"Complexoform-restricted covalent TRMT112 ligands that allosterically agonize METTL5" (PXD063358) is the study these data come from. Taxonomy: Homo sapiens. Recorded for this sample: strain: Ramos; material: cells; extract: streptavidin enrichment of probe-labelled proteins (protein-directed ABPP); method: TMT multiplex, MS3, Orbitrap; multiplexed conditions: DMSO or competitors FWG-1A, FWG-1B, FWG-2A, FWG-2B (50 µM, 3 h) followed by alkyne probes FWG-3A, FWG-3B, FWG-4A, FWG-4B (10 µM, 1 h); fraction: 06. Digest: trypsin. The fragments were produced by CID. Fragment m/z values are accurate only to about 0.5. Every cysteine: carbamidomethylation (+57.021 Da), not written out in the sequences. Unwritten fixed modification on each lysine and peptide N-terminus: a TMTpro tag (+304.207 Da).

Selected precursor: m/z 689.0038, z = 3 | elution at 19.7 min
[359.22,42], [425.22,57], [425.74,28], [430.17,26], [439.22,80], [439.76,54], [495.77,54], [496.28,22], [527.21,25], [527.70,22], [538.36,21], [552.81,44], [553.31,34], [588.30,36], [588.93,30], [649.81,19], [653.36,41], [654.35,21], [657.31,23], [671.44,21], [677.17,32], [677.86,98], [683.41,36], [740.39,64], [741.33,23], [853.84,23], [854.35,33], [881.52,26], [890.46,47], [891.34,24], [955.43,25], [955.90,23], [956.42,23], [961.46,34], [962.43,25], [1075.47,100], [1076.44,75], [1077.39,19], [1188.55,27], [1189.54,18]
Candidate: SFNSHINASNNSEPSR (0.90)
Theoretical neutral mass: 2063.9945 Da | Precursor error: -2.4 ppm | Explained intensity: 55% | Protein: Serine/threonine-protein kinase greatwall (MASTL, Q96GX5) | Taxon: Homo sapiens | Measured neutral mass: 2063.990 Da | Stretches of unproven order: S1-N3, S9-E13, P14-R16
Identified fragments: 359.22 = y3; 439.22 = b5++; 495.77 = b6++; 538.36 = y10++; 552.81 = b7++; 588.30 = b8++; 653.36 = b3; 654.35 = b3 isotope; 740.39 = b4; 741.33 = b4 isotope; 854.35 = b13++; 890.46 = y8; 891.34 = y8 isotope; 961.46 = y9; 962.43 = y9 isotope; 1075.47 = y10; 1076.44 = y10 isotope; 1188.55 = y11; 1189.54 = y11 isotope